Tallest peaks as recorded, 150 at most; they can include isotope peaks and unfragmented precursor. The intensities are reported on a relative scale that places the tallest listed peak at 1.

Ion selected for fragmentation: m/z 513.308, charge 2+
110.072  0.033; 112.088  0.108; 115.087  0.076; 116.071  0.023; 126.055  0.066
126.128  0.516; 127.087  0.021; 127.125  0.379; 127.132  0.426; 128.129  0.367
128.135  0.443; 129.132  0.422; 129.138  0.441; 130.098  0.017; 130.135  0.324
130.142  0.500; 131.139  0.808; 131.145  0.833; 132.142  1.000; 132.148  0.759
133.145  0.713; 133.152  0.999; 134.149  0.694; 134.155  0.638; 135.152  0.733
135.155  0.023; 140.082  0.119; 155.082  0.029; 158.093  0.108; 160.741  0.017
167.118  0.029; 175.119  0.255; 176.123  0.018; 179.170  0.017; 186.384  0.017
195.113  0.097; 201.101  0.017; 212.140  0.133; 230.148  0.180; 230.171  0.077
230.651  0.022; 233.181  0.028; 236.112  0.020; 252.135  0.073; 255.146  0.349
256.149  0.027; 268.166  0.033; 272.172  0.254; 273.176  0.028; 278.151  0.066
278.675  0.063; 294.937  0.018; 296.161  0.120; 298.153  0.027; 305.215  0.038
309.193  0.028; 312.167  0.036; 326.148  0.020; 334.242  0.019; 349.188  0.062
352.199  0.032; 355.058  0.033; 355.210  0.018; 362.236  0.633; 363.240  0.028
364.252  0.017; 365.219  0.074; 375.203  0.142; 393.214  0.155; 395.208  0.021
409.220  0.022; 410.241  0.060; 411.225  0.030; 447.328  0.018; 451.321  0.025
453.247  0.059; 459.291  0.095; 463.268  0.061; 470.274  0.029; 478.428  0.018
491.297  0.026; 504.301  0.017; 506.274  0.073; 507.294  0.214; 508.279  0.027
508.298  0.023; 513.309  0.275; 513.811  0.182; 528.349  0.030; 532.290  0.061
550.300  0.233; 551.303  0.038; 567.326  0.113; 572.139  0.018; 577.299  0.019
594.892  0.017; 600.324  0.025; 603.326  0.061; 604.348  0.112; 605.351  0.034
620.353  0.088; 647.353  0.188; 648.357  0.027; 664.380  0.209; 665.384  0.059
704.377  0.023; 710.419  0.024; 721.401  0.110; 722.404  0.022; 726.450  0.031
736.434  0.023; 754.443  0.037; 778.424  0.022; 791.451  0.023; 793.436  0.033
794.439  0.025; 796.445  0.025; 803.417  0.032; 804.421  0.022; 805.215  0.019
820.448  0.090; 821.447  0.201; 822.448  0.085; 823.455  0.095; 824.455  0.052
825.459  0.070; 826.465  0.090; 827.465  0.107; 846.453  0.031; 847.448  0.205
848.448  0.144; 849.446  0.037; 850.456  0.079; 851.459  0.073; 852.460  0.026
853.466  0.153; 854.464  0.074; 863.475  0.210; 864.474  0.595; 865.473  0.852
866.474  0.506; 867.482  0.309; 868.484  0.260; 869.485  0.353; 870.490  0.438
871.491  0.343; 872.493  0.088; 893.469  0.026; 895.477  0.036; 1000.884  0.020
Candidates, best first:
  [TMTpro]-GPPPTPR	good, 95%
Explained intensity: 63%
Bonds covered: 5 of 6
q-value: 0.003
Precursor neutral mass: 1024.601 Da
Peak assignments: y1 at 175.119, y2 at 272.172, y4 at 470.274, y5 at 567.326, y6 at 664.380, b1 at 362.236, b2 at 459.291, b5 at 754.443, y1-NH3 at 158.093, y2-NH3 at 255.146, y3-H2O at 355.210, y4-NH3 at 453.247, y5-NH3 at 550.300, y6-NH3 at 647.353, b5-H2O at 736.434, a1 at 334.242, a3 at 528.349, a5 at 726.450, precursor-H2O 2+ at 504.301, precursor 2+ at 513.309, internal PPT-H2O at 278.151, internal PPT at 296.161, internal PPPT at 393.214, immonium R-NH3 at 112.088, tag ion at 305.215, tag reporter at 126.128, tag reporter at 127.125, tag reporter at 127.132, tag reporter at 128.129, tag reporter at 128.135, tag reporter at 129.132, tag reporter at 129.138, tag reporter at 130.135, tag reporter at 130.142, tag reporter at 131.139, tag reporter at 131.145, tag reporter at 132.142, tag reporter at 132.148, tag reporter at 133.145, tag reporter at 133.152, tag reporter at 134.149, tag reporter at 134.155, tag reporter at 135.152, tag reporter at 135.155, y1 isotope at 176.123, y2-NH3 isotope at 256.149, y2 isotope at 273.176, b1 isotope at 363.240, precursor 2+ isotope at 513.811, y5-NH3 isotope at 551.303, y6-NH3 isotope at 648.357, y6 isotope at 665.384

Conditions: The sample material stems from Mus musculus. Sample details: run type: fraction series; material: liver; fraction: 22. Digestion of the proteins employed trypsin. Recorded with HCD fragmentation (instrument: Orbitrap Exploris 480).